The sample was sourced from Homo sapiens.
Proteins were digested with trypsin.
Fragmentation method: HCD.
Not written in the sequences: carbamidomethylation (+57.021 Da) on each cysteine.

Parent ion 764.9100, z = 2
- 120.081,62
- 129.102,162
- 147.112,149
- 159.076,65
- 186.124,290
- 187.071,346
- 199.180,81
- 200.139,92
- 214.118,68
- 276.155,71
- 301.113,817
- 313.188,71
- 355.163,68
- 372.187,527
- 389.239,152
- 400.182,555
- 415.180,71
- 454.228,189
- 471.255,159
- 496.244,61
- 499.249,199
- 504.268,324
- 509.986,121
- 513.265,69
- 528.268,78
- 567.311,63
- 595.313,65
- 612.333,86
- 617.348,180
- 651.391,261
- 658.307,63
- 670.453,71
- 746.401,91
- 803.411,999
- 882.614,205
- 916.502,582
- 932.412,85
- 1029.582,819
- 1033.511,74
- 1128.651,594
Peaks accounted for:
147.112  y1 +K
276.155  y2 +E
389.239  y3 +L
504.268  y4 +D
617.348  y5 +I
746.401  y6 +E
803.411  y7 +G
916.502  y8 +L
1029.582  y9 +L
1128.651  y10 +V
187.071  b2 +GE
301.113  b3 +N
400.182  b4 +V
499.249  b5 +V
612.333  b6 +L
129.102  y1-H2O
595.313  b6-NH3
159.076  a2
372.187  a4
471.255  a5
186.124  int(NV-CO)
214.118  int(NV)
313.188  int(NVV)
415.180  int(GEID)
Proposed peptide: GENVVLLGEIDLEK picked at isotope +1 [90%]
Modified residues: none
Molecular formula: C67H114N16O24
Theoretical neutral mass: 1526.8192 Da
Intensity explained: 82%
Backbone bonds with an ion: 12 of 13
Source protein: U6 snRNA-associated Sm-like protein LSm1 (LSM1, O15116)
Residues the ladder does not order: G1-E2